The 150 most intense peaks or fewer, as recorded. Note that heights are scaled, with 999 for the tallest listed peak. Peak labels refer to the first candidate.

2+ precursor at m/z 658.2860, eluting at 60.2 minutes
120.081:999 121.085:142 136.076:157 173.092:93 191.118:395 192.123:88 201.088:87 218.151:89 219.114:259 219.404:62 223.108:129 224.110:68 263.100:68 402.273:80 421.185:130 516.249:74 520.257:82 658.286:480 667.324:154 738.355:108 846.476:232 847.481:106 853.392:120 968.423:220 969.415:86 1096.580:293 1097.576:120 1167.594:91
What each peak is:
* 120.081 = imm(F)
* 121.085 = imm(F) isotope
* 173.092 = a2
* 191.118 = internal AF-CO
* 192.123 = internal AF-CO isotope
* 201.088 = b2
* 219.114 = internal AF
* 421.185 = y3
* 520.257 = y4
* 658.286 = p 2+
* 667.324 = y5
* 738.355 = y6
* 853.392 = y7
* 968.423 = y8
Peptide matches:
#1 EAFDDAFVMDR | 99%
Formula: C57H82N14O20S
Calculated mass: 1314.5551 Da
Error: +1.8 ppm
Share of listed intensity explained: 67%
Bonds covered: 7 of 10
Neutral mass: 1314.557 Da

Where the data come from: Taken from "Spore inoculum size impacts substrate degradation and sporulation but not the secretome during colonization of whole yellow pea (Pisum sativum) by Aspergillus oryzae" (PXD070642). Species in the dataset: Lathyrus oleraceus and Aspergillus oryzae RIB40. enzyme=trypsin. The instrument in this experiment was Orbitrap Exploris 480.